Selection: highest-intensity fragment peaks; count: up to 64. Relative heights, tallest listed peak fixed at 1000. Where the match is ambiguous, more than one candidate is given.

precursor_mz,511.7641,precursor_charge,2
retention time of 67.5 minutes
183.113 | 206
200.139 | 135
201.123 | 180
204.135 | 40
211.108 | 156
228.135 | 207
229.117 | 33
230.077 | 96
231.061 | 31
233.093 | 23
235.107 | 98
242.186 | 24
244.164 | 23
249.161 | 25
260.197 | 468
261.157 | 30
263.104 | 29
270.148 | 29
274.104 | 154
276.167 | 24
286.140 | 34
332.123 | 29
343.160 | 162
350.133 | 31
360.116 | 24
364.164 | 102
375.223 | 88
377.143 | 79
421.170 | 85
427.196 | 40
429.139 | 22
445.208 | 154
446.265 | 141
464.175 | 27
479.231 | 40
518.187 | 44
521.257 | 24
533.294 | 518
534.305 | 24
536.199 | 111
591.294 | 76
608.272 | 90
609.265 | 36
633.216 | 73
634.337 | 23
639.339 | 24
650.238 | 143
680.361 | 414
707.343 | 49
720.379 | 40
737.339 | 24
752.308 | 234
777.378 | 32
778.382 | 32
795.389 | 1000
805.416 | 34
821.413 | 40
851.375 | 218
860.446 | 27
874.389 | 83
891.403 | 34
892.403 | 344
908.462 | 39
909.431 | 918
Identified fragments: 260.197: y2; 375.223: y3; 446.265: y4; 533.294: y5; 680.361: y6; 795.389: y7; 909.431: y8; 228.135: b2; 343.160: b3; 242.186: y2-H2O; 777.378: y7-H2O; 892.403: y8-NH3; 211.108: b2-NH3; 200.139: a2; 201.123: internal DI-CO; 229.117: internal DI; 230.077: internal NN[+0.9840]; 235.107: internal FS; 263.104: internal N[+0.9840]F; 274.104: internal SAD; 332.123: internal N[+0.9840]FS-H2O; 350.133: internal N[+0.9840]FS; 377.143: internal NN[+0.9840]F; 421.170: internal N[+0.9840]FSA; 464.175: internal NN[+0.9840]FS; 778.382: y7-H2O iso1
Putative IDs: {"INN[+0.9840]FSADIK": "high"}
Elemental formula: C45H71N11O16
Monoisotopic mass: 1021.5080 Da
Error: +5.5 ppm
Share of listed intensity explained: 70%
Backbone bonds with an ion: 7 of 8
Species: Homo sapiens
Stretches of unproven order: I8-K9

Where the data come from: Species: Homo sapiens. The sample: run type: fraction series; material: cell lysate tryptic digest; method: 2D SCX-RP UHPLC-MS/MS, long gradients; fraction: SCX 10 mM salt step. Protein cleavage by trypsin. The technique used to fragment the peptides was HCD.